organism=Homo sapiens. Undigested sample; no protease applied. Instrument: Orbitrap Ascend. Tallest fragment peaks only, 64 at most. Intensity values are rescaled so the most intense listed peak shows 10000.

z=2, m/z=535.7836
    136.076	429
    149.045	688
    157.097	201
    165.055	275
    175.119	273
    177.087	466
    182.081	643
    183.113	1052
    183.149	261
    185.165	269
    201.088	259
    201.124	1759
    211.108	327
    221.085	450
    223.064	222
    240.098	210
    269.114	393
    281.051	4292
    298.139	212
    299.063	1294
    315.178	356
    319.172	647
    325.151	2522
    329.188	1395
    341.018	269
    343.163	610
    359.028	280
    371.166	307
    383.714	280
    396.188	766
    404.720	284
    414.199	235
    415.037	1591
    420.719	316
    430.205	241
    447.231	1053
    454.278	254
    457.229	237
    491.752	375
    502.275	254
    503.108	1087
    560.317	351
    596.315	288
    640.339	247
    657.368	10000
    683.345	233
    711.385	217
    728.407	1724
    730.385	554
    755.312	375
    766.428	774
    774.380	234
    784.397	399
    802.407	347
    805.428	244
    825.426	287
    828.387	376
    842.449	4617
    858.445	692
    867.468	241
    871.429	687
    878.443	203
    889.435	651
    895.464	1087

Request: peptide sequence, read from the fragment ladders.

The 2+ precursor ion, m/z 535.7836, has neutral mass 1069.553 Da.

y ladder from the C-terminus, baseline water + proton = 19.018:
y1 175.119: +156.101 = R
y3 319.172: +144.053 = possibly G + S
y4 447.231: +128.059 = Q
y5 560.317: +113.086 = L/I
y6 657.368: +97.051 = P
y7 728.407: +71.039 = A
y8 842.449: +114.042 = N
End of the y ladder to MH+: 228.11 = possibly D + L/I, or E + V, or M + P

We read the b series from the N-terminus, starting from a proton (1.007):
b 343.163: +342.156 = a gap of unknown composition
b 414.199: +71.036 = A

From these steps alone: <gap 228.11>NAPLQ<gap 144.053>R. L is written for L/I.

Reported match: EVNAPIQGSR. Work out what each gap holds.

EV accounts for the 228.11 gap (calc. 228.111).
GS accounts for the 144.053 gap (calc. 144.053).
Whole peptide: calculated 1069.552 Da, measured 1069.553.

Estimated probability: 99%
Annotated peaks:
175.119  y1
319.172  y3
447.231  y4
560.317  y5
657.368  y6
329.188  y6++
728.407  y7
842.449  y8
343.163  b3
414.199  b4
430.205  y4-NH3
640.339  y6-NH3
711.385  y7-NH3
825.426  y8-NH3
211.108  b2-H2O
325.151  b3-H2O
396.188  b4-H2O
878.443  b9-H2O
201.124  a2